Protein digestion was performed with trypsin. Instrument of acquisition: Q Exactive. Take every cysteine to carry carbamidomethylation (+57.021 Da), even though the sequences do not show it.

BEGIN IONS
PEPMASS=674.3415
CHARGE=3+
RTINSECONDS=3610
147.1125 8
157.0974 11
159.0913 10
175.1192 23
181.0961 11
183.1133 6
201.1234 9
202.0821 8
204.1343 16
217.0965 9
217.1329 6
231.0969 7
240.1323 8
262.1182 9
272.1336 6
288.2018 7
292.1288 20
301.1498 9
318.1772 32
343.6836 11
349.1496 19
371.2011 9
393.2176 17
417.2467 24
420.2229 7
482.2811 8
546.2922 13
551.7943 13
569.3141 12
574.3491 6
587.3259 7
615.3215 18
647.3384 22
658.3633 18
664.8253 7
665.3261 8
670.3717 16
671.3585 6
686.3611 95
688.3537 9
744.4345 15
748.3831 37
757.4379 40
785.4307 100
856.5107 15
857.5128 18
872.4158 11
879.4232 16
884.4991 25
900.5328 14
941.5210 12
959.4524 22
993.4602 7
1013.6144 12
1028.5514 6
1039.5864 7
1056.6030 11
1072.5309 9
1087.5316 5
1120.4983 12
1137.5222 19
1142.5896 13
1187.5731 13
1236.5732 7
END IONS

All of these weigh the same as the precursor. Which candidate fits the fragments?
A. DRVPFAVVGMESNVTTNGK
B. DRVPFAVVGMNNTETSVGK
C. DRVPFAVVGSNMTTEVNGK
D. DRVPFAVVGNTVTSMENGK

DRVPFAVVGSNMTTEVNGK, listed as C.

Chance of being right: 99%
Fragment matches: {"y1": 147.11, "internal VG": 157.10, "internal SN": 202.08, "y2": 204.13, "internal TE": 231.10, "b2": 272.13, "y3-NH3": 301.15, "y3": 318.18, "b6(2+)": 343.68, "b3": 371.20, "b7(2+)": 393.22, "y4": 417.25, "y5": 546.29, "a5": 587.33, "b5": 615.32, "y6": 647.34, "a6": 658.36, "b6": 686.36, "y7": 748.38, "a7": 757.44, "b7": 785.43, "y8": 879.42, "b8": 884.50, "b9": 941.52, "y9": 993.46, "b10": 1028.55, "y11-NH3": 1120.50, "y11": 1137.52, "b11": 1142.59, "y12": 1236.57}